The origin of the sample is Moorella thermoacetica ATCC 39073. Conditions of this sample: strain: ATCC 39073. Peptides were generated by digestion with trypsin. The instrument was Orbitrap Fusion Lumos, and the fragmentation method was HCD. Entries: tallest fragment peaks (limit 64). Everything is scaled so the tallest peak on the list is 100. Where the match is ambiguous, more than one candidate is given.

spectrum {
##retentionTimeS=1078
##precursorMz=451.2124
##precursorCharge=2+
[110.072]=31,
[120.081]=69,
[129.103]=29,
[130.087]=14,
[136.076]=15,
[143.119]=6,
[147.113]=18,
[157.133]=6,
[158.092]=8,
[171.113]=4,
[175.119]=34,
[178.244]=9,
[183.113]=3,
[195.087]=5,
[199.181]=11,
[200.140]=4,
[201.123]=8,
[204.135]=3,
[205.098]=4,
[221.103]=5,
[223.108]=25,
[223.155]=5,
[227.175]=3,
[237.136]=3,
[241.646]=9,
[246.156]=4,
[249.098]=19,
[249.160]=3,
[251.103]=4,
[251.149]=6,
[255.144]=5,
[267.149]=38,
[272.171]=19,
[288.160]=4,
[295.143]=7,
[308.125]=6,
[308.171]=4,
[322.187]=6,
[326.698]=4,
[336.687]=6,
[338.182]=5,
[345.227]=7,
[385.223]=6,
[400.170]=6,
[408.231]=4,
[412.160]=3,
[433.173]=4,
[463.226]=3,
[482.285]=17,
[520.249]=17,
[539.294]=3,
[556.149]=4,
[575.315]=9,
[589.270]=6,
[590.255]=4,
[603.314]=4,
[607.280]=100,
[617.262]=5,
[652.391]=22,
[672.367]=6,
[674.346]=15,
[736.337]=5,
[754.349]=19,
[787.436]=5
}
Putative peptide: FFSGSNSR
Match probability: 99%
Formula: C39H56N12O13; Explained intensity: 41%; Cleavages seen: 5 of 7; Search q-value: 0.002; Organism: Moorella thermoacetica; Order not shown by the fragments: S5-S7
Annotated peaks:
175.119 y(1)
463.226 y(4)
520.249 y(5)
607.280 y(6)
754.349 y(7)
295.143 b(2)
158.092 y(1)-17
589.270 y(6)-18
590.255 y(6)-17
736.337 y(7)-18
267.149 a(2)
120.081 imm F